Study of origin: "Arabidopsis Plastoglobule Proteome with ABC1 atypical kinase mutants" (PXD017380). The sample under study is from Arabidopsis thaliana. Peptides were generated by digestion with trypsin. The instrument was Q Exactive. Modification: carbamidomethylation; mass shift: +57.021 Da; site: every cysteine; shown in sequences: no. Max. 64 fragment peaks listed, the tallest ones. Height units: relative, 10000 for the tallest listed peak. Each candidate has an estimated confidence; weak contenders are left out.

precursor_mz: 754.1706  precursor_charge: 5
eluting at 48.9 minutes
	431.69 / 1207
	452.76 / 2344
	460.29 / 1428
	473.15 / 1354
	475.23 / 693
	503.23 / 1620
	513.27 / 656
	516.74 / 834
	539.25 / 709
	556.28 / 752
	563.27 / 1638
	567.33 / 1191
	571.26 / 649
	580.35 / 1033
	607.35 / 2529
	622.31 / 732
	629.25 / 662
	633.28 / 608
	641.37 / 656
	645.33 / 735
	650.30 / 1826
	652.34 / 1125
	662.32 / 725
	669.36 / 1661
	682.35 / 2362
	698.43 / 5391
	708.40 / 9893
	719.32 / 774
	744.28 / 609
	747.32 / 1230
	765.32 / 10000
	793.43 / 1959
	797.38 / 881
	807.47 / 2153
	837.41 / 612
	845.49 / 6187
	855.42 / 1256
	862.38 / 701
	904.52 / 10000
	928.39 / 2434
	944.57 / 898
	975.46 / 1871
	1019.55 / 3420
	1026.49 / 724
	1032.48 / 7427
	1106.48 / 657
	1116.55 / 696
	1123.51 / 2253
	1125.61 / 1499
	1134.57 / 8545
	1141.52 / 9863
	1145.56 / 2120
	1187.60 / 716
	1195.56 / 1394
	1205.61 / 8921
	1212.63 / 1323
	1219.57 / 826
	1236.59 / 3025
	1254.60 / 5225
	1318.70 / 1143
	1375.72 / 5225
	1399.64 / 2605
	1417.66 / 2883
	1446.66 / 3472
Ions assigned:
- 452.76: y_8^2+
- 503.23: PGGQY internal
- 513.27: b_5
- 607.35: y_5
- 641.37: a_7
- 645.33: PVTFAE internal
- 650.30: PGGQYF internal
- 669.36: b_7
- 708.40: y_6
- 793.43: y_15^2+
- 807.47: y_7
- 837.41: b_9-H2O
- 855.42: b_9
- 904.52: y_8
- 1019.55: y_9
- 1026.49: b_11
- 1116.55: y_10-H2O
- 1123.51: b_12-H2O
- 1134.57: y_10
- 1141.52: b_12
- 1187.60: y_11-H2O
- 1205.61: y_11
- 1236.59: b_13-H2O
- 1254.60: b_13
- 1318.70: y_12
- 1375.72: y_13
- 1399.64: b_14-H2O
- 1417.66: b_14
Peptide call: INGLDGVGEGNDLYPGGQYFDPLGLADDPVTFAELK, probability 90%
PTMs: none
Molecular formula: C170H252N40O57
Theoretical neutral mass: 3765.8050 Da
Precursor error: +3.1 ppm
Share of listed intensity explained: 58%
Bonds covered: 17 of 35
Protein: Chlorophyll a-b binding protein 3, chloroplastic (LHCB3, Q9S7M0)
Location: 175-210
Taxon: Arabidopsis thaliana
Precursor neutral mass: 3765.817 Da
Order not fixed by the main ion series: I1-D5, G6-V7, G8-E9, G10-N11, P15-D21, P22-L23, F32-K36